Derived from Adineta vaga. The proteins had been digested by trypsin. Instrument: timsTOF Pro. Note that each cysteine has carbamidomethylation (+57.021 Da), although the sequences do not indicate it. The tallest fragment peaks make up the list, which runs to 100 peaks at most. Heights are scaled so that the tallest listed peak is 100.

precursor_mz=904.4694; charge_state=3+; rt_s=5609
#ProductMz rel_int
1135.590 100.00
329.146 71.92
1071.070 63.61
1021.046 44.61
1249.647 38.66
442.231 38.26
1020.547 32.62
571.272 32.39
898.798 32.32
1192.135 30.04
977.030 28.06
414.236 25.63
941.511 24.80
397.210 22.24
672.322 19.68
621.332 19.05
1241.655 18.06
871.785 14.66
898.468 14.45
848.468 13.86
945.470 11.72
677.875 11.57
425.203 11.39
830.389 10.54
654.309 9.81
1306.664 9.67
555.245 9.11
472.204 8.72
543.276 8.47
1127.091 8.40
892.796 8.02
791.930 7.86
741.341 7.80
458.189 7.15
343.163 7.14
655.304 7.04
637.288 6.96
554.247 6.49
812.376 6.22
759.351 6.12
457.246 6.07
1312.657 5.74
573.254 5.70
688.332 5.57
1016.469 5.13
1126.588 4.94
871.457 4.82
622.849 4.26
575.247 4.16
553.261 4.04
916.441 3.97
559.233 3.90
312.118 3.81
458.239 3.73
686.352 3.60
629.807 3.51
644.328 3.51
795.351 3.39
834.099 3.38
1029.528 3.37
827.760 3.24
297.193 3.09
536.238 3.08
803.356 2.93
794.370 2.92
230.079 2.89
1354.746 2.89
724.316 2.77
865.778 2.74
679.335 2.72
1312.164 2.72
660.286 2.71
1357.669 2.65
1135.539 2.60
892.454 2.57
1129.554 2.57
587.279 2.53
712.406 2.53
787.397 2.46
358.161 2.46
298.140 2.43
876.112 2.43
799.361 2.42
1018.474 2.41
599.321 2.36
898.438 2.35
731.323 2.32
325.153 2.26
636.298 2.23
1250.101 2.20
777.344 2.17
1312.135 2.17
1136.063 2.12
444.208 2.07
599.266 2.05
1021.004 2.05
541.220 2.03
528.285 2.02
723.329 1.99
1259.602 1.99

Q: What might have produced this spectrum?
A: VNDIETSAWLEVIPAKPLYDFYK
Confidence: confident
Alternatives: none

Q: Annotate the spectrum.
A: y19^2 (1135.590), b3 (329.146), y18^2 (1071.070), y17^2 iso1 (1021.046), y21^2 (1249.647), b4 (442.231), y17^2 (1020.547), b5 (571.272), precursor-NH3^3 (898.798), y20^2 (1192.135), y16^2 (977.030), a4 (414.236), y15^2 (941.511), b6 (672.322), y10^2 (621.332), y10 (1241.655), precursor-H2O^3 (898.468), y14^2 (848.468), y7 (945.470), y11^2 (677.875), b4-NH3 (425.203), b8 (830.389), b6-H2O (654.309), y22^2 (1306.664), y4-NH3 (555.245), int. NDIE (472.204), a5 (543.276), y13^2 (791.930), b7-H2O (741.341), int. NDI (343.163), b5-NH3 (554.247), b8-H2O (812.376), b7 (759.351), y3 (457.246), b9 (1016.469), y9-H2O (1126.588), b5-H2O (553.261), b3-NH3 (312.118), int. SAWL (458.239), a6 (644.328), int. PAK (297.193), int. ND (230.079), y11 (1354.746), b12 (1357.669), b10 (1129.554), int. DIE (358.161), int. PLYDFY (799.361), y8-H2O^2 (528.285)